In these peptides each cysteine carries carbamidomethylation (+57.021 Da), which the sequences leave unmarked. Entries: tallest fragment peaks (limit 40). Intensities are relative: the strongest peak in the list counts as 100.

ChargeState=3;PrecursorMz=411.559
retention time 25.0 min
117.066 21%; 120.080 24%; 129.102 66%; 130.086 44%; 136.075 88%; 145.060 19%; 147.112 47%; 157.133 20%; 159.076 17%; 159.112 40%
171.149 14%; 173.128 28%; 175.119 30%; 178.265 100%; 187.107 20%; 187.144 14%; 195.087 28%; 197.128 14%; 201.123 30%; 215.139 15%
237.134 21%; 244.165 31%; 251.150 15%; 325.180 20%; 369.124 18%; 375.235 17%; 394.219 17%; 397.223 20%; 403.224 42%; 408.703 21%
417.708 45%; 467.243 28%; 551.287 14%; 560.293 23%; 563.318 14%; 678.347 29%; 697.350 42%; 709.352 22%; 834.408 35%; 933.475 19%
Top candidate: LSVVHTNTYAK 0.99
Modifications: none
Molecular formula: C55H89N15O17
Monoisotopic mass: 1231.6561 Da
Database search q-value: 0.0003
Protein: ADAM metallopeptidase domain 22 (ADAM22, A0A2I3M499)
Stretches of unproven order: T6-A10
What each peak is:
y1-H2O 129.10
y1-NH3 130.09
immonium Y 136.08
y1 147.11
a2 173.13
b2 201.12
y7-H2O²⁺ 408.70
y7²⁺ 417.71
y8²⁺ 467.24
y10-H2O²⁺ 551.29
y10²⁺ 560.29
y6 697.35
y7 834.41
y8 933.48

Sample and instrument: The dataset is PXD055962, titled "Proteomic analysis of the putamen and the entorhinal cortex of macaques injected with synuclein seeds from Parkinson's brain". Experimental condition: organism: Papio (baboon). The peptides come from proteins digested with trypsin. Fragment spectra were generated by HCD and measured on Orbitrap Fusion Lumos.